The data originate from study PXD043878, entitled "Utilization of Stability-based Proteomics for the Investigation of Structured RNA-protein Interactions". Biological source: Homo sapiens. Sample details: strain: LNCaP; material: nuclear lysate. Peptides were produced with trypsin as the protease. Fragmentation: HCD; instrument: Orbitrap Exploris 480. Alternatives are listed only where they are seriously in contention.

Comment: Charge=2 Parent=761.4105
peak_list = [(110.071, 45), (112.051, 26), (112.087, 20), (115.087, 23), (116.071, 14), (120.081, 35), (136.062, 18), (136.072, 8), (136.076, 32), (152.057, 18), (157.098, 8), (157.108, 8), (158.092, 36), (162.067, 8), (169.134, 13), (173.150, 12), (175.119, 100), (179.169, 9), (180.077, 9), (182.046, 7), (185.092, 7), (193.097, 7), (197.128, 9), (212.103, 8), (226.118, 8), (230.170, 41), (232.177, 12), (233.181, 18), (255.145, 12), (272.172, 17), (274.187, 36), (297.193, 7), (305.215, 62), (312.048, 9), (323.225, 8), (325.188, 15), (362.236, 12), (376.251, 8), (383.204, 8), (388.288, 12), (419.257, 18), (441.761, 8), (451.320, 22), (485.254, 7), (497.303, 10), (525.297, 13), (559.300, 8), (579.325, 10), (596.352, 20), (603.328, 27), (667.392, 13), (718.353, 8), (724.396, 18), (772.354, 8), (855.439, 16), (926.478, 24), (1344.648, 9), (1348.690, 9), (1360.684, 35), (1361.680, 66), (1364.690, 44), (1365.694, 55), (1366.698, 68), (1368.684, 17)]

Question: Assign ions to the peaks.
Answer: y1 (175.119) | y2 (272.172) | y5 (596.352) | y6 (667.392) | b1 (362.236) | b2 (525.297) | b4 (724.396) | b5 (855.439) | b6 (926.478) | y1-H2O (157.108) | y1-NH3 (158.092) | y2-NH3 (255.145) | y3-NH3 (383.204) | y5-NH3 (579.325) | a2 (497.303) | internal PVQ (325.188) | immonium R-NH3 (112.087) | immonium Y (136.076) | whole tag (305.215)

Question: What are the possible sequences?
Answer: (tmtpro)-GYAQMAPVQPR
Confidence: confident

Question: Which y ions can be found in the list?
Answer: y1, y2, y5 and y6.

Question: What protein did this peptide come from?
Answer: Laminin subunit alpha-5 (LAMA5, O15230), residues 905 to 915.

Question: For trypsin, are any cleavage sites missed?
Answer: It has none.

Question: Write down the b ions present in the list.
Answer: b1, b2, b4, b5 and b6.